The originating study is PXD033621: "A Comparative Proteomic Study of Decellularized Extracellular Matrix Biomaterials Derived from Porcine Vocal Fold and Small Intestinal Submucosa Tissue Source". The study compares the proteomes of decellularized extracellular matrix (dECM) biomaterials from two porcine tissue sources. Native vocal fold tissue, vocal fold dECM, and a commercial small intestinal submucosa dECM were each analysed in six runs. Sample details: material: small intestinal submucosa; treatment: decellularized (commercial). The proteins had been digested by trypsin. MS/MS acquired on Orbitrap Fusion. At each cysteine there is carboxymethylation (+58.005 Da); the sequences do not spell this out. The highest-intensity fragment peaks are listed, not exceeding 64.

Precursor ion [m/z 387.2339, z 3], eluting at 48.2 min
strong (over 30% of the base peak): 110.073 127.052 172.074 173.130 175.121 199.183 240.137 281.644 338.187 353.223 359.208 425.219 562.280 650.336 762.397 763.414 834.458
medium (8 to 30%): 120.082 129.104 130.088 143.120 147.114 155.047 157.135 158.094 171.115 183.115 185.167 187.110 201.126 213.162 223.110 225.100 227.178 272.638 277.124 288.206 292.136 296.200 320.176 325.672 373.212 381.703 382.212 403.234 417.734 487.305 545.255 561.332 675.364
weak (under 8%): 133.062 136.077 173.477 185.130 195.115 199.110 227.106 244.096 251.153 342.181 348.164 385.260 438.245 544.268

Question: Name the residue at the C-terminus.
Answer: R, arginine.

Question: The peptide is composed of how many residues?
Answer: Length: 10 residues.

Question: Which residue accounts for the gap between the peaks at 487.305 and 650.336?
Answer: The spacing comes out at 163.031. That corresponds to methionine (M) with dioxidation, residue mass 163.030.

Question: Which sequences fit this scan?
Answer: LIVALM(diox)KPSR [high]

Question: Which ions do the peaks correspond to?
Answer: {"175.121": "y1", "359.208": "y3", "487.305": "y4", "650.336": "y5", "325.672": "y5^2+", "382.212": "y6^2+", "834.458": "y7", "417.734": "y7^2+", "227.178": "b2", "158.094": "y1-17", "342.181": "y3-17", "373.212": "y6-18^2+", "199.183": "a2", "348.164": "int ALM(diox)"}

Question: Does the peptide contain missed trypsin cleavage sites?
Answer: Missed cleavages: none.